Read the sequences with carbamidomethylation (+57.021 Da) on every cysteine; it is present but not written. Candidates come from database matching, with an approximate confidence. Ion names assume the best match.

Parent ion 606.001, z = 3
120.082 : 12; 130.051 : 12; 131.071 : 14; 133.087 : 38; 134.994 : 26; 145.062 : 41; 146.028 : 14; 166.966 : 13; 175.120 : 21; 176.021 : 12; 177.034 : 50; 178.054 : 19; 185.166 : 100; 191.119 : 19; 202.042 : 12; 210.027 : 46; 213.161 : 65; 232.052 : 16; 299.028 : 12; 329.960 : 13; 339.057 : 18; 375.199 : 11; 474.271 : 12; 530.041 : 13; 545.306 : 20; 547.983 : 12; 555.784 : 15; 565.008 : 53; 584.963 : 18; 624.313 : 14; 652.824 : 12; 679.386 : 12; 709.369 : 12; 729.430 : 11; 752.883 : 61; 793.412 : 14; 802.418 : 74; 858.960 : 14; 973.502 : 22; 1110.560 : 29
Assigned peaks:
y1+ 175.12
a2+ 185.17
b2+ 213.16
y3+ 375.20
y4+ 474.27
y5+ 545.31
y10++ 555.78
y11++ 624.31
y12++ 652.82
y13++ 709.37
y7+ 729.43
y14++ 752.88
y15-H2O++ 793.41
y15++ 802.42
y16++ 858.96
y9+ 973.50
y10+ 1110.56
Suggested sequence: VLVSLGHHDEALAVAER (high)
Modifications: none
Chemical formula: C79H130N24O25
Explained intensity: 51%
Organism: Homo sapiens
Residues the ladder does not order: D9-E10, A11-L12, A15-E16

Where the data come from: Material from Homo sapiens was analysed. The study asks whether the miRNA silencing factor GW182 from the cnidarian Nematostella works like its bilaterian counterparts. Fragments and mutants of Nematostella GW182 were used as baits for affinity purification from human HEK293 cells, with GST as the control, in two replicate series, to identify interaction partners such as CCR4-NOT and Argonaute. Sample details: strain: HEK293; material: cells; method: affinity purification LC-MS/MS, Q Exactive. The digestion used trypsin. How were the ions fragmented? By HCD.